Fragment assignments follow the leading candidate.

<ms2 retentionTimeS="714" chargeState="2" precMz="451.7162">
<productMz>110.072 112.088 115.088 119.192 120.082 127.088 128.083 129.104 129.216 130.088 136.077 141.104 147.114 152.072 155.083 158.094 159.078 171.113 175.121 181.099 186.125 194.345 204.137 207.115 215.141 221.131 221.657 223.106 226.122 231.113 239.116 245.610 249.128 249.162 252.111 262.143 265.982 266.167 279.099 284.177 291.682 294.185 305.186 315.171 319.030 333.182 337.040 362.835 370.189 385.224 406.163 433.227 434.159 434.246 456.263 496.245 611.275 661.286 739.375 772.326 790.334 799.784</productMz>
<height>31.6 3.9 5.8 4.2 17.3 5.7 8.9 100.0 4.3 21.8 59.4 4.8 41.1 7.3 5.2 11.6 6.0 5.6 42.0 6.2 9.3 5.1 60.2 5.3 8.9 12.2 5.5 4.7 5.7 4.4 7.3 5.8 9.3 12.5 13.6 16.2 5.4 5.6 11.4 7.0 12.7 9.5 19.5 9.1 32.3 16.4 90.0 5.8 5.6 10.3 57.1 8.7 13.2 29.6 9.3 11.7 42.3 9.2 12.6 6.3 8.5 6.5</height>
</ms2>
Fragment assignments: 147.114 y1 +K | 262.143 y2 +D | 333.182 y3 +A | 496.245 y4 +Y | 611.275 y5 +D | 739.375 y6 +K | 370.189 y6^2 | 129.104 y1-18 | 130.088 y1-17 | 315.171 y3-18 | 136.077 immonium Y
Call: YKDYADK, 0.99
PTMs: none
Elemental formula: C41H59N9O14
Theoretical neutral mass: 901.4181 Da
Precursor mass error: -0.3 ppm
Matched intensity: 33%
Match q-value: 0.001
Measured neutral mass: 901.418 Da
Order taken from the database: none

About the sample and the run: Source species: Drosophila melanogaster. Sample conditions: strain: Schneider 2 (S2) cells; material: cultured cells; medium: Sf-900II serum-free medium. Enzyme used for proteolysis: trypsin.